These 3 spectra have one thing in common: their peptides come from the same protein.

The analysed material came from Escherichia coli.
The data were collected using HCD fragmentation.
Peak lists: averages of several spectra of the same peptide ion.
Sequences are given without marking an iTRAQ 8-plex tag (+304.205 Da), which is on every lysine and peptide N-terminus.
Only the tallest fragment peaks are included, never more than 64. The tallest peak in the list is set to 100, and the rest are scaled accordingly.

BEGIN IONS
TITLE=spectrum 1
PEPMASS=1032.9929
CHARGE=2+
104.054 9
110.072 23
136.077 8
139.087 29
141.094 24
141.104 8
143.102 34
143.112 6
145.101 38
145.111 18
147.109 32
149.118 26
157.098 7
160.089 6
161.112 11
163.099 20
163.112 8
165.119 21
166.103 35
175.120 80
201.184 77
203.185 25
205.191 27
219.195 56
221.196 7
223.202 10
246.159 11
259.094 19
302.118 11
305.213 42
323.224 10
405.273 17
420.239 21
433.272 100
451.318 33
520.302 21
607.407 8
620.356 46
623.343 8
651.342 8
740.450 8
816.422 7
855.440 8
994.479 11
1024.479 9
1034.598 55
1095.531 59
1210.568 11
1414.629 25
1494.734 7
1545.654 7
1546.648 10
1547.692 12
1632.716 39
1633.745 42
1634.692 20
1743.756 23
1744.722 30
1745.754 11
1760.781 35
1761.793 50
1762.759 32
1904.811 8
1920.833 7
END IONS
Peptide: QSMGFDTNMEGGFLAR - very strong
Annotation:
m/z 433.272: b1
m/z 175.120: y1
m/z 1095.531: y10
m/z 620.356: y6
m/z 1633.745: y15 isotope
m/z 305.213: intact tag
m/z 1632.716: y15
m/z 1414.629: y13
m/z 520.302: b2
m/z 405.273: a1
m/z 1210.568: y11
m/z 994.479: y9
m/z 246.159: y2
m/z 1546.648: y14 isotope
m/z 104.054: imm(M)
m/z 1024.479: precursor-NH3++
m/z 623.343: a3
m/z 855.440: b5
m/z 651.342: b3
m/z 1545.654: y14

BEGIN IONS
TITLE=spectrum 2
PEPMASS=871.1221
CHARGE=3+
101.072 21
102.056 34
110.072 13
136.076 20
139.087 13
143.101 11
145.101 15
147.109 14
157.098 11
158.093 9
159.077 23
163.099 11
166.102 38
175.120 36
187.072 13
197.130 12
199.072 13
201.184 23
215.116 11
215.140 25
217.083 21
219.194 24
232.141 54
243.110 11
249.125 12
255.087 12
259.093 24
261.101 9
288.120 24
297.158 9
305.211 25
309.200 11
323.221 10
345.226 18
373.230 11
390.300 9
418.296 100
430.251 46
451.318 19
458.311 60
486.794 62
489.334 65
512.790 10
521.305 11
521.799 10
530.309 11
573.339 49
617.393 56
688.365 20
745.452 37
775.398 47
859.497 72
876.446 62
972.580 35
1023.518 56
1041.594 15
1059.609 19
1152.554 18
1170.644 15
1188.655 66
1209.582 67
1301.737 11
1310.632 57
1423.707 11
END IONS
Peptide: LAQQNLSEITGEFTSDDLLGR - very strong
Annotation:
m/z 418.296: b1
m/z 859.497: b5
m/z 1209.582: y11
m/z 1188.655: b8
m/z 489.334: b2
m/z 876.446: y8
m/z 458.311: y4
m/z 1310.632: y12
m/z 1023.518: y9
m/z 617.393: b3
m/z 232.141: y2
m/z 573.339: y5
m/z 775.398: y7
m/z 745.452: b4
m/z 175.120: y1
m/z 972.580: b6
m/z 102.056: imm(E)
m/z 215.140: internal IT
m/z 305.211: intact tag
m/z 288.120: internal TGE
m/z 159.077: internal TG
m/z 101.072: imm(Q)
m/z 217.083: internal SE
m/z 688.365: y6
m/z 1059.609: b7
m/z 345.226: y3
m/z 1152.554: y10
m/z 1170.644: b8-H2O
m/z 1041.594: b7-H2O
m/z 199.072: internal SE-H2O
m/z 187.072: internal GE
m/z 197.130: internal IT-H2O
m/z 249.125: internal FT
m/z 243.110: internal QN
m/z 215.116: y2-NH3
m/z 1423.707: y13
m/z 1301.737: b9
m/z 158.093: y1-NH3
m/z 390.300: a1

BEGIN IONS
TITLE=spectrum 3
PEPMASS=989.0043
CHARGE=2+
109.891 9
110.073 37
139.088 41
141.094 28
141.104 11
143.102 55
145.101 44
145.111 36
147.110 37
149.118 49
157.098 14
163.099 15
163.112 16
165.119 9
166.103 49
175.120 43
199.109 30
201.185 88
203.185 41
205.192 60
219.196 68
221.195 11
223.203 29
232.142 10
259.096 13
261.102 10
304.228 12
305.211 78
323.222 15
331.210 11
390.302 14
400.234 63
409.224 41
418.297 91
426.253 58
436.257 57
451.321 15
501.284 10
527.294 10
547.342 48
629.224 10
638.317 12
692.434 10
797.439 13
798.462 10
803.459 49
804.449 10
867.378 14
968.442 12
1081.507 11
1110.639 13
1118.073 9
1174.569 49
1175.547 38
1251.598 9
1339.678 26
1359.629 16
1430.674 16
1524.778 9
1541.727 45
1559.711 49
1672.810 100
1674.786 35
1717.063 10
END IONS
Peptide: MSDNDTIVAQATPPGR - very strong
Annotation:
m/z 305.211: intact tag
m/z 426.253: y4
m/z 436.257: b1
m/z 1541.727: y15
m/z 175.120: y1
m/z 409.224: y4-NH3
m/z 1339.678: y13
m/z 867.378: b5
m/z 1110.639: y11
m/z 797.439: y8
m/z 638.317: b3
m/z 968.442: b6
m/z 1081.507: b7
m/z 527.294: y5
m/z 232.142: y2
m/z 1251.598: b9
m/z 1524.778: y15-NH3

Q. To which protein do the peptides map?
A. tRNA modification GTPase MnmE (mnmE, P25522).

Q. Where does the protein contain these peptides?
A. MSDNDTIVAQATPPGR (1-16), QSMGFDTNMEGGFLAR (374-389), LAQQNLSEITGEFTSDDLLGR (425-445).

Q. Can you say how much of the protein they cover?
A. Residues covered: 53; residues in the protein: 454; coverage: 12%.